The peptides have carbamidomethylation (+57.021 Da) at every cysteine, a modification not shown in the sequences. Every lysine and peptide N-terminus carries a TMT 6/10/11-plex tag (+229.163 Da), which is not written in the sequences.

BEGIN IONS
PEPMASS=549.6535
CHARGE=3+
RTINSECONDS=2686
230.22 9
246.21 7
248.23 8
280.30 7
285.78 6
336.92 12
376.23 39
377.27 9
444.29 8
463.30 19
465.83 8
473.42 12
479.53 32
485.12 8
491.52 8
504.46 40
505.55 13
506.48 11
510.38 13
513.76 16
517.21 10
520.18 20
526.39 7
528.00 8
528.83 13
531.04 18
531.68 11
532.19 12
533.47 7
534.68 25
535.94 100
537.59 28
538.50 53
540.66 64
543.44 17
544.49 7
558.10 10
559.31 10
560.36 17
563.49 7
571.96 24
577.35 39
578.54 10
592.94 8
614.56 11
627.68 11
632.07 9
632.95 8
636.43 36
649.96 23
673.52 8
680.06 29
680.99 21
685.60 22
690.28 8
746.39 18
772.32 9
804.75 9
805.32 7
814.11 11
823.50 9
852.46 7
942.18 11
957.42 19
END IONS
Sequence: LQDVSGQLNSK
Match probability: 0.99
Competing matches: none in contention
Mods: only the fixed ones
Monoisotopic mass: 1645.9405 Da
Intensity explained: 31%
Backbone bonds with an ion: 4 of 10
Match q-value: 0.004
Protein: Bromodomain-containing protein 3 (Brd3, Q8K2F0)
Position in protein: 673-683
Protein's organism: Mus musculus
Precursor neutral mass: 1645.939 Da
Order not shown by the fragments: L1-Q7
Fragment matches: 376.23 -> y1; 377.27 -> y1 M+1; 463.30 -> y2; 479.53 -> b7++; 535.94 -> b8++; 559.31 -> y3-H2O; 560.36 -> y3-NH3; 577.35 -> y3; 578.54 -> y3 M+1; 592.94 -> b9++; 636.43 -> b10++; 957.42 -> b7

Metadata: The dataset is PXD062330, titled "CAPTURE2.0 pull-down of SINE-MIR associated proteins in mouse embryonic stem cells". Origin (species): Mus musculus. The study asks which proteins associate with MIR (a SINE transposable element family) in mouse embryonic stem cells. Cell lines expressing biotinylated dCas9 with MIR-targeting sgRNAs were used for CAPTURE2.0 biotin pull-down, and the captured proteins were quantified by TMT-labelled mass spectrometry, with the conditions multiplexed in one run. The sample: strain: embryonic stem cells; material: cells; extract: CAPTURE2.0 biotin pull-down (biotinylated dCas9 with MIR-targeting sgRNAs). Protease for the digest: trypsin. Fragmentation was carried out by CID, with Orbitrap Eclipse as the instrument. Fragment masses are of low resolution, good to about 0.5 m/z.